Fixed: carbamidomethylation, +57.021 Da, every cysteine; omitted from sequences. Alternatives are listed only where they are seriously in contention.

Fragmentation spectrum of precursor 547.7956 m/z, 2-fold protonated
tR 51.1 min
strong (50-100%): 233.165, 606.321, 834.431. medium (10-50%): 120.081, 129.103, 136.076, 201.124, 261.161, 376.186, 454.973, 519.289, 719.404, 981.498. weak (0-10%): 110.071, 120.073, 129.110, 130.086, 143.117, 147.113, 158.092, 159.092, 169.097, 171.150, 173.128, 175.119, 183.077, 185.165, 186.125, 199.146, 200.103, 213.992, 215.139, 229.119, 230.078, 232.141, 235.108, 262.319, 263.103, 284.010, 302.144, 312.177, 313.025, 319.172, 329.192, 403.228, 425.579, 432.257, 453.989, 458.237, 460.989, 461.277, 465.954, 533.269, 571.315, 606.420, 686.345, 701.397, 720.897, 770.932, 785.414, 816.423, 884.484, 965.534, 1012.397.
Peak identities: imm F at 120.081; y1-17 at 158.092; int LS-28 at 173.128; y1 at 175.119; int LS at 201.124; int DL at 229.119; y2 at 232.141; a2 at 233.165; int FD-28 at 235.108; b2 at 261.161; int FD at 263.103; y3-17 at 302.144; y3 at 319.172; b3 at 376.186; y4 at 432.257; y5 at 519.289; y6 at 606.321; y7-18 at 701.397; y7 at 719.404; y8-18 at 816.423; y8 at 834.431; y9 at 981.498
Likeliest peptide: LFDLSSLSGR 0.99
PTMs: none
Elemental formula: C48H79N13O16
Theoretical neutral mass: 1093.5768 Da
Intensity explained: 73%
From protein: Cation-independent mannose-6-phosphate receptor (IGF2R, P11717)
Protein positions: 1526-1535
Protein's organism: Homo sapiens
Neutral mass: 1093.577 Da
Order not fixed by the main ion series: none

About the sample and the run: The origin of the sample is Homo sapiens. Frag. method: HCD.